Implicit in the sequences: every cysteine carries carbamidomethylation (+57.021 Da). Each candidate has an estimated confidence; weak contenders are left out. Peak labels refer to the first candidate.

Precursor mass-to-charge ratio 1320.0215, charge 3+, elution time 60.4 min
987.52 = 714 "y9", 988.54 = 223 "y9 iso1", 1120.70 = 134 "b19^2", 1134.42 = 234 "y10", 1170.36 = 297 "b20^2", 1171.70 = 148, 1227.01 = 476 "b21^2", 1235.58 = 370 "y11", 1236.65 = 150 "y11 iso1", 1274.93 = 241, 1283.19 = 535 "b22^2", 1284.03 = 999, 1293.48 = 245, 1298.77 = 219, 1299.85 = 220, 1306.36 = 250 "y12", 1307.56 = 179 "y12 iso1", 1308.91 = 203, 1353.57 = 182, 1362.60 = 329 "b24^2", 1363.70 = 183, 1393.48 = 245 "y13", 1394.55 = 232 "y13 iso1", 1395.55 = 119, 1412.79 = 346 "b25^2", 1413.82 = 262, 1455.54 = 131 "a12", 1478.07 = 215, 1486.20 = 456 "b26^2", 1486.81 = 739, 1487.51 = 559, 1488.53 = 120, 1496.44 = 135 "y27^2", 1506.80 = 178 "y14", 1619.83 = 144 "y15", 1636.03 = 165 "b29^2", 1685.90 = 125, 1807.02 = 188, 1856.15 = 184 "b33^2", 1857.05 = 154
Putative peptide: GFKDQIYDIFQKLNSNTQVVLLSATM[+15.9949]PSDVLEVTK
Confidence: 0.90
PTMs: oxidation on M26; Explained intensity: 54%; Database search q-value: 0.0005; Source protein: Eukaryotic initiation factor 4A-I (Eif4a1, P60843); Position in protein: 191-225; Taxon: Mus musculus

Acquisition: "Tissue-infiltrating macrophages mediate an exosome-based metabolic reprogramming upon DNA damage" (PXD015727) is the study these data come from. The sample was obtained from Mus musculus. Conditions of this sample: run type: fraction series; material: bone marrow-derived macrophage conditioned medium; medium: serum-free medium; time: 24 hours culture; extract: SDS-PAGE gel slices, in-gel trypsin digest. enzyme=trypsin. The instrument in this experiment was LTQ Orbitrap. Fragment m/z values are accurate only to about 0.5.